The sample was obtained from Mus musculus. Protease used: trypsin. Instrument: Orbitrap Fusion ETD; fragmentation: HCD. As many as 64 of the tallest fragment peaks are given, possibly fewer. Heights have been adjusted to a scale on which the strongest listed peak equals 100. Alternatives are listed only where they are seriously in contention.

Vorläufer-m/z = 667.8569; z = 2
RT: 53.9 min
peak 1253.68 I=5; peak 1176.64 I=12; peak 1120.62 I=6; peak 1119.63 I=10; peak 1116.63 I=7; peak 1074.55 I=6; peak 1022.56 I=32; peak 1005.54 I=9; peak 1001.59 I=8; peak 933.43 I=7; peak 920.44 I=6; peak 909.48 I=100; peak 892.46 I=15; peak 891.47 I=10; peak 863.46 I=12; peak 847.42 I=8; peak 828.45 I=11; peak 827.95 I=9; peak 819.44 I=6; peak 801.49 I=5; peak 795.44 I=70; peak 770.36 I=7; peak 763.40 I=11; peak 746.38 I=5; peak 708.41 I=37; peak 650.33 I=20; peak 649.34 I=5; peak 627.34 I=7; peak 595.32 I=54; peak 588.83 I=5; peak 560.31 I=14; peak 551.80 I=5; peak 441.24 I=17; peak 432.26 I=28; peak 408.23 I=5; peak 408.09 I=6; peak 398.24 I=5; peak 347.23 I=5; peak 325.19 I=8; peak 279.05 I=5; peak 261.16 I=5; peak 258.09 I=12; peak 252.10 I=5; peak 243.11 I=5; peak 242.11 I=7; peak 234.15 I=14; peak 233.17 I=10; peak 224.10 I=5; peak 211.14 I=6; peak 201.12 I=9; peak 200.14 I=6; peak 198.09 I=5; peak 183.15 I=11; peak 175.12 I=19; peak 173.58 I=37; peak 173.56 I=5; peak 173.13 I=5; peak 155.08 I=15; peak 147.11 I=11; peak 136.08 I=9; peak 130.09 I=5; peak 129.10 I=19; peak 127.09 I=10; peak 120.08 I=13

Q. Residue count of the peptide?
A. It has 13 residues.

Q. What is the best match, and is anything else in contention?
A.
  ASGPLNSLYGTVR - 0.99

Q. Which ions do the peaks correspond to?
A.
  127.09 int(GP-CO)
  136.08 imm. Y
  155.08 int(GP)
  173.13 int(SL-CO)
  175.12 y1
  183.15 int(PL-CO)
  198.09 b3-H2O
  201.12 int(SL)
  211.14 int(PL)
  224.10 int(SGP-H2O)
  242.11 int(SGP)
  325.19 int(PLN)
  408.23 b5-H2O
  432.26 y4
  551.80 y10-NH3^2+
  560.31 y10^2+
  588.83 y11^2+
  595.32 y5
  708.41 y6
  795.44 y7
  891.47 y8-H2O
  892.46 y8-NH3
  909.48 y8
  1005.54 y9-NH3
  1119.63 y10
  1176.64 y11

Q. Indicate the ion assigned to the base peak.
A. Assignment for m/z 909.48: y8, i.e. the last 8 residues (NSLYGTVR), charge 1+.